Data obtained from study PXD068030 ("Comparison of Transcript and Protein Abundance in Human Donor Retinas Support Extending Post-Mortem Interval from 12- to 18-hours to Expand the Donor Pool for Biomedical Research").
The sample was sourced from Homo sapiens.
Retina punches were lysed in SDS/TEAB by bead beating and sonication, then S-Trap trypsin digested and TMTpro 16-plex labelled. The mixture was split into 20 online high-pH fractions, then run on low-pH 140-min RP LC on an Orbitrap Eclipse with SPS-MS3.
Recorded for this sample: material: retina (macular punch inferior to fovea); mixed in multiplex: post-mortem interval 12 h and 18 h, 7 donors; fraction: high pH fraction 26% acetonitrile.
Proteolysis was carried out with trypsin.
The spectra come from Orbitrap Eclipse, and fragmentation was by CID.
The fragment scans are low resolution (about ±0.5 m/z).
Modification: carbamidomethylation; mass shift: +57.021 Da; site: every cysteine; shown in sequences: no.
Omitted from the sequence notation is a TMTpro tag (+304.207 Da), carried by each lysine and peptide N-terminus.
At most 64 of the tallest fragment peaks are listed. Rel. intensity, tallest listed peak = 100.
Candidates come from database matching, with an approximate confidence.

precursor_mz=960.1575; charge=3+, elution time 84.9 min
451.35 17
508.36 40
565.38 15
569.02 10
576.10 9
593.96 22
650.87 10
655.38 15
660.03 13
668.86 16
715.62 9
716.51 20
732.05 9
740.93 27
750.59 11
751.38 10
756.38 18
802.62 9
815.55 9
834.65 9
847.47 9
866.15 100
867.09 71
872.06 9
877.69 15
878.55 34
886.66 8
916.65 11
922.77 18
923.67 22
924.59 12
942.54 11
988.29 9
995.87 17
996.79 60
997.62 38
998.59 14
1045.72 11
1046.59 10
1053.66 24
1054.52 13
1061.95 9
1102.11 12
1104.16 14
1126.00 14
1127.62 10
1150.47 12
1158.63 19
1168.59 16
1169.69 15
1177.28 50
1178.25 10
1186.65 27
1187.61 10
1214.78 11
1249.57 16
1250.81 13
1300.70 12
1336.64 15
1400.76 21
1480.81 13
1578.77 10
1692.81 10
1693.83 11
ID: GTGVSEDGELSIENPFGETFGK
Est. probability: 99%
Lower-ranked matches: nothing close
Mods: only the fixed ones; Calculated monoisotopic mass: 2877.4529 Da; Cleavages seen: 10 of 21; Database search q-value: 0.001; Source protein: Inner nuclear membrane protein Man1 (LEMD3, Q9Y2U8); Residues: 497-518
Interpreted peaks: 1177.28 b_20-H2O^2; 508.36 y_2; 1186.65 y_8; 593.96 y_8^2; 716.51 b_12-H2O^2; 756.38 y_4; 451.35 y_1; 668.86 b_11^2; 1168.59 y_8-H2O; 1249.57 b_10; 1336.64 b_11; 1169.69 y_8-H2O isotope; 655.38 y_3; 660.03 b_11-H2O^2; 1300.70 y_9; 942.54 y_6; 1693.83 b_14 isotope; 1214.78 b_21^2; 1578.77 b_13; 1187.61 y_8 isotope; 1692.81 b_14; 650.87 y_9^2; 872.06 y_13^2; 1061.95 b_18^2; 815.55 y_12^2; 886.66 b_15-H2O^2